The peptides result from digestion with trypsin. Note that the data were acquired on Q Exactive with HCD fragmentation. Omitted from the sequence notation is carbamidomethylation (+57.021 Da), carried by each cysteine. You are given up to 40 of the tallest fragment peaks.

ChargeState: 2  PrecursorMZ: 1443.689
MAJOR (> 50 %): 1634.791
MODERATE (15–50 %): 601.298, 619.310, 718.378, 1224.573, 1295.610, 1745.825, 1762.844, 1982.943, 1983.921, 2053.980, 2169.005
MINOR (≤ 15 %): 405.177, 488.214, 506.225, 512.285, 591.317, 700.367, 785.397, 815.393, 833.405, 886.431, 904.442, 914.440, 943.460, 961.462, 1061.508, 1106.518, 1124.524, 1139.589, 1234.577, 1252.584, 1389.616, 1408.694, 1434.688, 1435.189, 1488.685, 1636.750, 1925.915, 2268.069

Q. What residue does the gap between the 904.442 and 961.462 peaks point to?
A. The separation is 57.020, consistent with glycine (G) at residue mass 57.021.

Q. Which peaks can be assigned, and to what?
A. y4 (512.285) | y6 +CL (785.397) | y7 +E (914.440) | y8 +F (1061.508) | y9 +Y (1224.573) | y10 +A (1295.610) | y11 +L (1408.694) | y13 +PE (1634.791) | y14 +Q (1762.844) | y15 +Y (1925.915) | y16 +G (1982.943) | y17 +A (2053.980) | b8 (833.405) | b9 +A (904.442) | b10 +G (961.462) | b11 +Y (1124.524) | b12 +Q (1252.584) | y14-NH3 (1745.825) | b8-H2O (815.393) | b9-H2O (886.431) | b10-H2O (943.460) | b11-H2O (1106.518) | b12-H2O (1234.577) | precursor-H2O^2 (1434.688) | precursor-H2O^2 13C (1435.189)

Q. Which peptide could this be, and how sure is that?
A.
- AGFDTLVEAGYQPELAYFECLHEVK - 99%

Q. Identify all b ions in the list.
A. b8, b9, b10, b11 and b12.